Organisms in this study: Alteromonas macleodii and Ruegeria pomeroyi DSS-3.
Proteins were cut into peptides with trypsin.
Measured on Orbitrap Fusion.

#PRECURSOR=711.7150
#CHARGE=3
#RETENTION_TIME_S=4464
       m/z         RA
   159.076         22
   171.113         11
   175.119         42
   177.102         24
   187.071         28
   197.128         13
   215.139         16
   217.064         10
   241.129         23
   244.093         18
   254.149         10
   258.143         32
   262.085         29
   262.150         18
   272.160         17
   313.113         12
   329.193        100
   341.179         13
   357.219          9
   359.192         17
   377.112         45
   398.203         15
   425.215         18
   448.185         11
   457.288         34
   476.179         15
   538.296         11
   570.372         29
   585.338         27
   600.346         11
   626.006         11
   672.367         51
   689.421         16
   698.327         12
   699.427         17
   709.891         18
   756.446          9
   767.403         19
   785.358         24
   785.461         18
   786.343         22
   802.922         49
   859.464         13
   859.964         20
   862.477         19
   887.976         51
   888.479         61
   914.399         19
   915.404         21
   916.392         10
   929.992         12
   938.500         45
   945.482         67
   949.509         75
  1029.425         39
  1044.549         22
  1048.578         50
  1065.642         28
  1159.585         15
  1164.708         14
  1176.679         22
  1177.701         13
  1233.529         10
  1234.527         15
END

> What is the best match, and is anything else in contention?
SGLTGLADNQKVSYELKPGR
Match confidence: 99%
Competing matches: none

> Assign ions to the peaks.
internal-TG: 159.08
internal-GL: 171.11
y1: 175.12
internal-LT-H2O: 197.13
internal-LT: 215.14
internal-GLT-H2O: 254.15
b3: 258.14
internal-GLT: 272.16
y3: 329.19
b4-H2O: 341.18
b4: 359.19
b5-H2O: 398.20
y4: 457.29
y5: 570.37
y17³⁺: 626.01
y12²⁺: 709.89
y13²⁺: 767.40
y14²⁺: 802.92
y15²⁺: 859.46
y15²⁺ isotope: 859.96
y7: 862.48
y16²⁺: 887.98
y16²⁺ isotope: 888.48
y17-NH3²⁺: 929.99
y17²⁺: 938.50
y8: 949.51
y9: 1048.58
y10: 1176.68
Another precursor seems to contribute: GEGFDESC[Carbamidomethyl]LYSR (2+), giving b2 187.07, b3 244.09, y2 262.15, y3 425.22, y4 538.30, y5 698.33, y6 785.36, y7 914.40, y8 1029.43